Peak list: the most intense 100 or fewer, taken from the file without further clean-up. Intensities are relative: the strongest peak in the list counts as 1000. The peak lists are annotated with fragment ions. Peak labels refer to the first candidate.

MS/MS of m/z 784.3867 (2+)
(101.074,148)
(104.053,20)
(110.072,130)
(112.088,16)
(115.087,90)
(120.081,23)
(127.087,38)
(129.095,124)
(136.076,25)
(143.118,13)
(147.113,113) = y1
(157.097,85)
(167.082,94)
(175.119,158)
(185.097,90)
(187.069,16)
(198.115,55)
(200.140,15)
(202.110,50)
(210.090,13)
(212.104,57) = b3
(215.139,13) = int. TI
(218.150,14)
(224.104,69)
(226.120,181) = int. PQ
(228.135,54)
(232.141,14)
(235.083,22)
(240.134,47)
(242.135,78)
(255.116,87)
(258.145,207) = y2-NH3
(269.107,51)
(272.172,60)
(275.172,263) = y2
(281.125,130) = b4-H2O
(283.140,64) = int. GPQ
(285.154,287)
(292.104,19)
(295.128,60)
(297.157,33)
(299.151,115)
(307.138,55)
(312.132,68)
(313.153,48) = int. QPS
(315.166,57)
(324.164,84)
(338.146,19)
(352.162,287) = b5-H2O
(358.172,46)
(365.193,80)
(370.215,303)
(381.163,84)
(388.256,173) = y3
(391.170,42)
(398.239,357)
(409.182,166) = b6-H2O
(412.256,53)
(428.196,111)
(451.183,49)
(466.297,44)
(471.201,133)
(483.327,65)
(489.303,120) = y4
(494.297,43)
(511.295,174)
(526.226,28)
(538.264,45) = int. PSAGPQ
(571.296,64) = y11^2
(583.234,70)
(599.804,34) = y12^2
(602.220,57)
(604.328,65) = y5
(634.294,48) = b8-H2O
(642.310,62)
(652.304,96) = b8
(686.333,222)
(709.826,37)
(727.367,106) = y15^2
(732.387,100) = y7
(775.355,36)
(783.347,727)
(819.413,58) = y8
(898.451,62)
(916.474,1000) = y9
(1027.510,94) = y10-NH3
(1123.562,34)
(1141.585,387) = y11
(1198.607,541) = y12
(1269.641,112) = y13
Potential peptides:
1. GGPSAGPQPSGADTIQK: near certain, 99%
Elemental formula: C65H106N20O25
Calculated mass: 1566.7638 Da
Precursor mass error: -3.2 ppm
Backbone bonds with an ion: 13 of 16
Observed mass: 1566.759 Da
Specificity: one end was not made by the enzyme

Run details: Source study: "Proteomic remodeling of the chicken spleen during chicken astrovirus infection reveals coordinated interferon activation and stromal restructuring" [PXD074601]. Species of origin: Gallus gallus. The protease here was trypsin. These spectra were measured on Q Exactive.